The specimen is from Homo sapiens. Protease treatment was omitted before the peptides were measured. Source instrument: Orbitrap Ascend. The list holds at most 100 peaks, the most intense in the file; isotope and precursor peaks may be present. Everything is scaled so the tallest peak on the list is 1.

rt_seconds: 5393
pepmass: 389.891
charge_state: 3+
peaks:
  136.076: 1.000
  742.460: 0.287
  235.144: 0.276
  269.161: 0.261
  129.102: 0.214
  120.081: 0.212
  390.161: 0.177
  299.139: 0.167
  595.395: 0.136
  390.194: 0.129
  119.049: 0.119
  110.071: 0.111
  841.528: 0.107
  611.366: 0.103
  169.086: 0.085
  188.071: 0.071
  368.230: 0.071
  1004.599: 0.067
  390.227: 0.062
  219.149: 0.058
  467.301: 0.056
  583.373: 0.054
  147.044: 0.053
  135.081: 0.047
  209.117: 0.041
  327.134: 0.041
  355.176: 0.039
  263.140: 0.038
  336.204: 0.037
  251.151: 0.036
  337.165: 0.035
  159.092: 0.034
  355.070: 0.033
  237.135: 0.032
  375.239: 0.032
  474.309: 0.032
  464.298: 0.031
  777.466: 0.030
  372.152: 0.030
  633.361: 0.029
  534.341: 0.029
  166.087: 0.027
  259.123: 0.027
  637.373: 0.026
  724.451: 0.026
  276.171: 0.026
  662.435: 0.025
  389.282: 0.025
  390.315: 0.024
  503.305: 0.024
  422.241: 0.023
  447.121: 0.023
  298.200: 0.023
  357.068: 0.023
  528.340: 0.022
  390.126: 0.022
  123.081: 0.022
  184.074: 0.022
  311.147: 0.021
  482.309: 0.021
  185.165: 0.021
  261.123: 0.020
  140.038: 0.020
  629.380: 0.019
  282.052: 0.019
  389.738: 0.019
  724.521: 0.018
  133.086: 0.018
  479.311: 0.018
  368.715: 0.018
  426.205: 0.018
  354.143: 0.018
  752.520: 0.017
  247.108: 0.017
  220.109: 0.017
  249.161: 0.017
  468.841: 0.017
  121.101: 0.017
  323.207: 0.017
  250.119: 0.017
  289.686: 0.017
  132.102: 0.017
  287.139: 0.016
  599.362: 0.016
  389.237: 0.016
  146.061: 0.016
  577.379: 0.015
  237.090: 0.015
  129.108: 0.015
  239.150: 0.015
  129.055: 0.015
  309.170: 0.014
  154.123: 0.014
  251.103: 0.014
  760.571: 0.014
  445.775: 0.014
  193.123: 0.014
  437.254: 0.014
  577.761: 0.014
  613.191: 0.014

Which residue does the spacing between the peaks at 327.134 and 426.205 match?
The peaks are 99.071 apart, matching valine (V) with residue mass 99.068.

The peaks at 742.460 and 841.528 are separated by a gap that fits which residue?
Subtraction gives 99.068, which matches the residue mass of valine (V) (99.068).

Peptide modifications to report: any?
None.

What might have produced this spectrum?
{"YYVFKVVHL": "very strong"}

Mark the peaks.
132.102 [y1], 269.161 [y2], 368.230 [y3], 467.301 [y4], 595.395 [y5], 298.200 [y5^2], 742.460 [y6], 841.528 [y7], 1004.599 [y8], 327.134 [b2], 426.205 [b3], 251.151 [y2-H2O], 289.686 [y5-NH3^2], 299.139 [a2], 235.144 [int. YV-CO], 237.135 [int. VH], 263.140 [int. YV], 276.171 [int. FK], 336.204 [int. VVH], 375.239 [int. VFK], 464.298 [int. KVVH], 474.309 [int. VFKV], 110.071 [Imm-H], 120.081 [Imm-F], 136.076 [Imm-Y]

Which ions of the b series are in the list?
b2 and b3.

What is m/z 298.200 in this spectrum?
The signal at m/z 298.200 corresponds to y5^2, namely the last 5 residues (KVVHL), charge 2+.